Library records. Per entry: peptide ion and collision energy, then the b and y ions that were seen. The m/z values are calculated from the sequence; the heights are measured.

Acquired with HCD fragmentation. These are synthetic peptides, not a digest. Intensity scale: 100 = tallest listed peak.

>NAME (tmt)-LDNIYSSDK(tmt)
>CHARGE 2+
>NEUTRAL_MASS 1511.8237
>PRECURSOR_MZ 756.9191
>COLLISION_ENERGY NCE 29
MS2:
[1170.58:23] <y8>
[1137.56:64] <b8>
[1055.56:50] <y7>
[1022.54:2] <b7>
[941.51:9] <y6>
[935.50:7] <b6>
[848.47:17] <b5>
[828.43:43] <y5>
[685.41:30] <b4>
[665.37:25] <y4>
[578.33:10] <y3>
[572.32:20] <b3>
[491.30:8] <y2>
[458.28:70] <b2>
[376.28:100] <y1>
[343.25:19] <b1>
END

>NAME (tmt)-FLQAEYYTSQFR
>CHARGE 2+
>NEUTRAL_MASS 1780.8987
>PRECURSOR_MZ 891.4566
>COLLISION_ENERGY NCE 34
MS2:
[1460.73:3] <b10>
[1405.67:38] <y11>
[1292.59:30] <y10>
[1245.64:7] <b8>
[1164.53:35] <y9>
[1144.59:16] <b7>
[1093.49:16] <y8>
[981.52:47] <b6>
[964.45:41] <y7>
[818.46:87] <b5>
[801.39:15] <y6>
[689.42:37] <b4>
[638.33:11] <y5>
[618.38:59] <b3>
[537.28:14] <y4>
[490.32:50] <b2>
[450.25:8] <y3>
[377.24:100] <b1>
[322.19:10] <y2>
[175.12:52] <y1>
END

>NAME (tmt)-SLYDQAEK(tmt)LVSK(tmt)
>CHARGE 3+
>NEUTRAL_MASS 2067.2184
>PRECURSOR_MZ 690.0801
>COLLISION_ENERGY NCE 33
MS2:
[1036.51:7] <b7>
[907.47:4] <b6>
[876.52:11] <y11++>
[846.98:7] <b11++>
[836.44:5] <b5>
[819.98:14] <y10++>
[803.47:21] <b10++>
[753.93:27] <b9++>
[738.45:12] <y9++>
[708.38:59] <b4>
[697.39:35] <b8++>
[680.93:100] <y8++>
[675.46:16] <y4>
[616.90:11] <y7++>
[593.35:8] <b3>
[581.38:13] <y6++>
[562.38:22] <y3>
[516.86:35] <y5++>
[463.31:30] <y2>
[430.29:13] <b2>
[376.28:12] <y1>
[317.20:15] <b1>
END

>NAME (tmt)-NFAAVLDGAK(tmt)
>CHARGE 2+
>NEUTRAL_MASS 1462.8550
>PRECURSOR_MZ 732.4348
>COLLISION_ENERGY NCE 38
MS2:
[1120.66:2] <y9>
[1088.59:1] <b9>
[1017.56:1] <b8>
[973.59:3] <y8>
[960.54:8] <b7>
[902.55:5] <y7>
[845.51:3] <b6>
[831.51:4] <y6>
[732.42:100] <b5>
[633.36:15] <b4>
[619.36:8] <y4>
[562.32:12] <b3>
[504.33:28] <y3>
[491.28:11] <b2>
[447.31:2] <y2>
[376.28:11] <y1>
[344.21:14] <b1>
END

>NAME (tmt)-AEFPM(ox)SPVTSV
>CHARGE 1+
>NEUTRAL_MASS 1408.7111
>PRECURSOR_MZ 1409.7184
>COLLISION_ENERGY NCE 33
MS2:
[1292.64:2] <b10>
[1205.61:5] <b9>
[1104.56:7] <b8>
[980.48:4] <y9>
[908.44:19] <b6>
[833.41:18] <y8>
[821.41:13] <b5>
[674.37:17] <b4>
[589.32:8] <y6>
[577.32:100] <b3>
[502.29:20] <y5>
[430.25:74] <b2>
[306.17:4] <y3>
[301.21:15] <b1>
END

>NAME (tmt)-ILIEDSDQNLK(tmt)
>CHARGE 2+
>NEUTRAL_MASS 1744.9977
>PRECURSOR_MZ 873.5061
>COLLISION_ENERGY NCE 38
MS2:
[1403.76:15] <y10>
[1290.67:12] <y9>
[1257.65:10] <b9>
[1177.59:17] <y8>
[1048.55:14] <y7>
[1015.55:27] <b7>
[933.52:30] <y6>
[900.52:4] <b6>
[846.49:6] <y5>
[813.49:33] <b5>
[731.46:37] <y4>
[698.46:22] <b4>
[603.40:16] <y3>
[569.42:34] <b3>
[489.36:29] <y2>
[456.34:84] <b2>
[376.28:75] <y1>
[343.25:100] <b1>
END

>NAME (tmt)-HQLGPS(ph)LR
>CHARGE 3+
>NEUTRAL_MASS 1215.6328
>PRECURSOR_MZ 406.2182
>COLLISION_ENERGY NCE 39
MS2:
[665.39:2] <b4>
[608.37:2] <b3>
[495.29:38] <b2>
[367.23:100] <b1>
[288.20:19] <y2>
[276.63:3] <y4++>
[248.15:29] <b2++>
[184.12:24] <b1++>
[175.12:46] <y1>
END

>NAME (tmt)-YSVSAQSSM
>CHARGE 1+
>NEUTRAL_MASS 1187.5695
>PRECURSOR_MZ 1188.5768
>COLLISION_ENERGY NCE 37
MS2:
[952.49:6] <b7>
[865.46:23] <b6>
[737.40:22] <b5>
[666.37:73] <b4>
[579.33:52] <b3>
[480.27:100] <b2>
[393.23:53] <b1>
END

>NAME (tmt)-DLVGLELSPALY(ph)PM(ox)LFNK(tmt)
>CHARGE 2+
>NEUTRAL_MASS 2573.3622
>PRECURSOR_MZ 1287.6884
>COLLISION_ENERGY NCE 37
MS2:
[1518.76:6] <y10>
[1337.79:9] <b11>
[1224.70:13] <b10>
[1056.61:55] <b8>
[994.56:21] <y6>
[969.58:57] <b7>
[856.50:100] <b6>
[750.47:18] <y4>
[727.46:49] <b5>
[637.39:34] <y3>
[614.37:56] <b4>
[557.35:68] <b3>
[490.32:28] <y2>
[458.28:69] <b2>
[376.28:42] <y1>
[345.20:67] <b1>
END

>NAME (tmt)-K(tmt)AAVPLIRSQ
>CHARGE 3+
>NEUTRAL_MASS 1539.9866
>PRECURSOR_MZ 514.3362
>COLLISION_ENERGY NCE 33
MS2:
[954.57:5] <y9>
[883.54:4] <y8>
[828.57:7] <b4>
[812.50:8] <y7>
[729.50:5] <b3>
[713.43:60] <y6>
[616.38:5] <y5>
[587.43:1] <b1>
[576.40:11] <b7++>
[519.86:43] <b6++>
[503.29:8] <y4>
[463.32:7] <b5++>
[414.79:100] <b4++>
[390.21:2] <y3>
[365.25:89] <b3++>
[357.22:14] <y6++>
[329.74:17] <b2++>
[294.22:12] <b1++>
[234.11:10] <y2>
[147.08:6] <y1>
END

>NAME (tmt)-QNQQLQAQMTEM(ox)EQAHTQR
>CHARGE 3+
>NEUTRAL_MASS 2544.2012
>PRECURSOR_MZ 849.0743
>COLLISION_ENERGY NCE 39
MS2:
[1377.59:2] <y11>
[1246.55:3] <y10>
[1168.63:11] <b8>
[1145.50:3] <y9>
[1040.57:18] <b7>
[1016.46:4] <y8>
[969.53:30] <b6>
[869.42:16] <y7>
[841.47:53] <b5>
[740.38:18] <y6>
[728.39:100] <b4>
[623.78:2] <y10++>
[612.32:25] <y5>
[600.33:47] <b3>
[541.28:29] <y4>
[508.73:2] <y8++>
[472.27:30] <b2>
[404.23:33] <y3>
[358.23:22] <b1>
[303.18:12] <y2>
[271.15:2] <y4++>
[175.12:17] <y1>
END

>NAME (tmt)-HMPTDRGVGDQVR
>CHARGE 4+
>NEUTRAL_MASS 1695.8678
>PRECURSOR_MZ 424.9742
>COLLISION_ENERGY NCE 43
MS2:
[730.38:9] <y7>
[673.36:2] <y6>
[600.31:10] <y11++>
[574.29:9] <y5>
[551.78:10] <y10++>
[517.27:2] <y4>
[501.26:4] <y9++>
[498.27:6] <b2>
[484.25:1] <b6++>
[443.75:14] <y8++>
[402.25:28] <y3>
[367.23:100] <b1>
[274.19:6] <y2>
[184.12:16] <b1++>
[175.12:38] <y1>
END